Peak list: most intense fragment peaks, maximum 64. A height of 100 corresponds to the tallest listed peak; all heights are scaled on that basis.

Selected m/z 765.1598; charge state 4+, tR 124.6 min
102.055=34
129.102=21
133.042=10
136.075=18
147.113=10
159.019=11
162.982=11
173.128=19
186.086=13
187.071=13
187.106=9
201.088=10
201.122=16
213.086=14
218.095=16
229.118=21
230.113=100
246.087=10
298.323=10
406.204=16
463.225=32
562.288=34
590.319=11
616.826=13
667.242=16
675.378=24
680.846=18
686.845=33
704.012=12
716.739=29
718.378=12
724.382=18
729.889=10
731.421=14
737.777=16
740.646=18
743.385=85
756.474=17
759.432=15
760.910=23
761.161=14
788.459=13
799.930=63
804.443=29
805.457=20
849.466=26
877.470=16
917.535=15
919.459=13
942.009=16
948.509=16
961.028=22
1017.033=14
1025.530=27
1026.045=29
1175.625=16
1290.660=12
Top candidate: VSVHDIVHPTTGELLVAGGEEITEEVAKK
Confidence: 90%
PTMs: none
Elemental formula: C134H221N35O46
Share of listed intensity explained: 39%
Backbone bonds with an ion: 12 of 28
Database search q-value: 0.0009
From protein: DNA-directed RNA polymerase subunit beta' (rpoC, A0A139L2T7)
Observed mass: 3056.610 Da
Residues the ladder does not order: V1-S2, V3-H8, P9-E13, T23-K28
Annotation: 147.113 is y1 | 804.443 is y7 | 917.535 is y8 | 1175.625 is y10 | 616.826 is y11^2 | 680.846 is y13^2 | 724.382 is y21^3 | 187.106 is b2 | 686.845 is b13^2 | 743.385 is b14^2 | 799.930 is b15^2 | 849.466 is b16^2 | 590.319 is b17^3 | 942.009 is b19^2 | 129.102 is y1-H2O | 760.910 is p-NH3^4 | 186.086 is internal AGG | 102.055 is imm. E | 761.161 is p-NH3^4 iso1

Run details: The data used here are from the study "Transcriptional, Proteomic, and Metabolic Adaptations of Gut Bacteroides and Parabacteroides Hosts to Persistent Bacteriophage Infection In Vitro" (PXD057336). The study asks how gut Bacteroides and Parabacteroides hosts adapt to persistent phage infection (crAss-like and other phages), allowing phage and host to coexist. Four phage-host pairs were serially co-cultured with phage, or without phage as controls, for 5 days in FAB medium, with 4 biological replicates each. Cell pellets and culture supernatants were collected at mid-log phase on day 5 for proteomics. The protease used was trypsin. MS2 spectra: HCD, acquired on Orbitrap Exploris 480.